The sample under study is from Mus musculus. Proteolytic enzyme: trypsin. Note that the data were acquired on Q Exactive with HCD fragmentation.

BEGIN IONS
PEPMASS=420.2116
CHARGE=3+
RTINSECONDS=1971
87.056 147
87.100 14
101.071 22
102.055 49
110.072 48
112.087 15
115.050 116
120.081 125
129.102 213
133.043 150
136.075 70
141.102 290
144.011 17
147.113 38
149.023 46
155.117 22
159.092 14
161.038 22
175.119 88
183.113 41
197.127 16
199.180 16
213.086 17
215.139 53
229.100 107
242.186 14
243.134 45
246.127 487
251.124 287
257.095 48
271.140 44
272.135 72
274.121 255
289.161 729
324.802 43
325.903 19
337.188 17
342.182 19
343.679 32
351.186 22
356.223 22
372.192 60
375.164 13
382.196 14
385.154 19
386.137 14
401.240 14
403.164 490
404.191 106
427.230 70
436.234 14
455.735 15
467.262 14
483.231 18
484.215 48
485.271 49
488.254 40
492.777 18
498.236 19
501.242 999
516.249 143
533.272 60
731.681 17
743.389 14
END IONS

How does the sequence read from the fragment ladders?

With a charge of 3+, the precursor at m/z 420.2116 amounts to 1257.613 Da as a neutral molecule.

Starting from water plus a proton (19.018), the y series reads from the C-terminus:
y1 175.119: +156.101 = R
y2 289.161: +114.042 = N
y3 404.191: +115.030 = D
y4 501.242: +97.051 = P
How far from the last y ion to MH+? 757.38 = a stretch of undetermined residues

The b-ion series, read from the N-terminus, with a start of 1.007 (one proton):
b2 274.121: +273.114 = possibly C(+57.02) + L/I, or S + W (order not shown)
b3 403.164: +129.043 = E
b4 516.249: +113.085 = L/I

Joining the ladders at b 516.249 and y 501.242: 242.14 = possibly E + L/I, or K + N (order not shown)

These steps get as far as {273.114}EL{242.14}PDNR, leaving the gaps open. Leu and Ile weigh the same, so both are written L.

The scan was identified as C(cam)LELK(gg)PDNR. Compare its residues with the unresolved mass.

The gap of 273.114 is C(cam)L, calculated 273.115.
The gap of 242.14 is K(gg), calculated 242.138.
Whole peptide: calculated 1257.614 Da, measured 1257.613.

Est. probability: 99%
Explained peaks: 501.24 (y4), 289.16 (y2), 403.16 (b3), 246.13 (a2), 251.12 (y4 2+), 274.12 (b2), 133.04 (a1), 87.06 (immonium N), 516.25 (b4), 404.19 (y3), 175.12 (y1), 272.14 (y2-NH3), 372.19 (y5 2+), 215.14 (int. LE-CO), 102.06 (immonium E), 485.27 (int. ELK(gg)), 484.22 (y4-NH3), 243.13 (int. LE), 488.25 (a4), 385.15 (b3-H2O), 498.24 (b4-H2O), 483.23 (y4-H2O), 213.09 (int. PD), 112.09 (immonium R-NH3), 467.26 (int. ELK(gg)-H2O)